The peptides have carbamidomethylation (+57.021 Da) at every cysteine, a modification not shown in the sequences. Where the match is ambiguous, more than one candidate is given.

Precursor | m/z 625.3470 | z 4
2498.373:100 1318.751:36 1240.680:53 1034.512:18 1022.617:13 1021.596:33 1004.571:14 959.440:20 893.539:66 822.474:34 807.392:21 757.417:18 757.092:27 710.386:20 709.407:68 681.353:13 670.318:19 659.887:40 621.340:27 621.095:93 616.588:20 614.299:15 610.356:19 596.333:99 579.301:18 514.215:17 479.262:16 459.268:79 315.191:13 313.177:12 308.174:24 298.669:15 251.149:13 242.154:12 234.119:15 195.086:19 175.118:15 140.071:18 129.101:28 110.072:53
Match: QTTSNVGHLNKPSIQALIHGLNR
Probability correct: 90%
Modifications: none | Elemental formula: C107H180N36O33 | Monoisotopic mass: 2497.3514 Da | Precursor error: +3.0 ppm | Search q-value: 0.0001 | Order taken from the database: Q1-T2, T3-K11, P12-I14, A16-L17, G20-N22
What each peak is:
mz,ion
110.07,imm(H)
175.12,y1
251.15,internal HL
298.67,y5++
308.17,internal GHL
459.27,y4
579.30,y5-NH3
596.33,y5
610.36,internal PSIQAL
621.10,parent-NH3++++
659.89,y12++
670.32,b7-H2O
709.41,y6
757.09,y21+++
893.54,y8
1004.57,y9-NH3
1021.60,y9
1034.51,b10-H2O
1318.75,y12
2498.37,parent

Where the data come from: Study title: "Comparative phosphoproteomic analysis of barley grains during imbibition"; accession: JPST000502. The study asks how after-ripening, which reduces grain dormancy, changes phosphosignaling in barley embryos during water imbibition. Freshly harvested and after-ripened half-grains were imbibed for 0, 1, 3 and 10 h, and the phosphoproteomes of the dissected embryos were compared. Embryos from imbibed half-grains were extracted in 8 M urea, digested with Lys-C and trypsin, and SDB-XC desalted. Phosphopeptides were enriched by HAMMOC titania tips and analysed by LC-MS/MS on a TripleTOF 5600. Recorded for this sample: organism: Hordeum vulgare; strain: Golden Promise; material: embryo; extract: phosphopeptide enrichment (HAMMOC, titania). Enzymatic digestion was performed using trypsin. Acquired on TripleTOF 5600.